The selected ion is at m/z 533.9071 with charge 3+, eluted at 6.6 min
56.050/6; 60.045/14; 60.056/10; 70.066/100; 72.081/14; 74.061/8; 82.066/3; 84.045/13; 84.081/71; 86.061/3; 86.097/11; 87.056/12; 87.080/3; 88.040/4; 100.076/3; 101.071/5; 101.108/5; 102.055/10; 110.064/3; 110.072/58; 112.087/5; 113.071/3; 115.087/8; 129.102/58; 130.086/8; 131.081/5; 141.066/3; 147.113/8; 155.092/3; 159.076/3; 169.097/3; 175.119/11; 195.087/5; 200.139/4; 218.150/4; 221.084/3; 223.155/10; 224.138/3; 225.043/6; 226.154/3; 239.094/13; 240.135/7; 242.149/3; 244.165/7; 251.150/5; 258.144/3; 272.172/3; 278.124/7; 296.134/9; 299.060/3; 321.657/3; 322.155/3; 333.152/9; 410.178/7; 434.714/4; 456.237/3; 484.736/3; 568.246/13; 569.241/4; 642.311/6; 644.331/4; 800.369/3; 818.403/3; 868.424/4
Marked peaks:
m/z 70.066: immonium P
m/z 84.081: immonium K-NH3
m/z 129.102: y1-H2O
m/z 110.072: immonium H
m/z 60.045: a1
m/z 568.246: b6
m/z 87.056: immonium N
m/z 296.134: b3
m/z 333.152: b7^2
m/z 147.113: y1
m/z 74.061: y1^2
m/z 130.086: y1-NH3
m/z 410.178: int. HGTN
m/z 278.124: b3-H2O
m/z 101.108: immonium K
m/z 131.081: a2
m/z 569.241: y5
m/z 800.369: y8-CH4SO
m/z 159.076: b2
m/z 141.066: b2-H2O
Best hit: SAHGTNPASAHM(ox)AGM(ox)K (0.90)
Modifications: oxidation on M12 and oxidation on M15 | Calculated mass: 1598.6930 Da | Error: +4.1 ppm | Bond coverage: 6 of 15 | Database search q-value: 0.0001 | Source protein: Glycine dehydrogenase (decarboxylating), mitochondrial (GLDC, P23378) | Residues: 649-664 | Species: Homo sapiens | Order not fixed by the main ion series: S1-A2, G4-N6, A8-H11, M12-M15

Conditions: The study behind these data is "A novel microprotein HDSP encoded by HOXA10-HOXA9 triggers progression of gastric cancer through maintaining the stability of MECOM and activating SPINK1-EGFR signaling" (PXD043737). Organism: Homo sapiens. enzyme=trypsin. Instrument = Q Exactive HF; fragmentation = HCD.